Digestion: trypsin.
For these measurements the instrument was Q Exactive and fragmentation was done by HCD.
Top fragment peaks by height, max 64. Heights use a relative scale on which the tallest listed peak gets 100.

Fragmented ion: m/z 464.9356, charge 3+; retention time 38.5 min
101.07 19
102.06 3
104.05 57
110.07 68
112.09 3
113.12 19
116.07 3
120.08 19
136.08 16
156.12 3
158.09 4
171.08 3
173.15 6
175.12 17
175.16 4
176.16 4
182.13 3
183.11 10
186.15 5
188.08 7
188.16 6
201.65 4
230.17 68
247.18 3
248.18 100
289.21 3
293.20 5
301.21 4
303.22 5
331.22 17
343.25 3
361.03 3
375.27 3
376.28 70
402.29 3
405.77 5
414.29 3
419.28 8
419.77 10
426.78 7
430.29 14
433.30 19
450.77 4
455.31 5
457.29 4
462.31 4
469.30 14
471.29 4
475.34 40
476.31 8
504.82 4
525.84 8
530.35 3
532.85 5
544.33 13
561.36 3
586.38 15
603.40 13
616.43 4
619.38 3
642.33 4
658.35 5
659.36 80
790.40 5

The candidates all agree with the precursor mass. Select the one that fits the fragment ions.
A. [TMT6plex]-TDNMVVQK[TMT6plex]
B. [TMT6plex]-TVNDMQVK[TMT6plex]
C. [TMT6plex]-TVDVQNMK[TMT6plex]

B, [TMT6plex]-TVNDMQVK[TMT6plex]. The matched b and y ions number 4 for A, 8 for B and 3 for C.

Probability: 0.99
Matched peaks: 101.07 immonium Q; 104.05 immonium M; 230.17 intact tag; 303.22 a1; 331.22 b1; 376.28 y1; 402.29 a2; 430.29 b2; 475.34 y2; 544.33 b3; 586.38 y3-NH3; 603.40 y3; 642.33 b4-NH3; 659.36 b4; 790.40 b5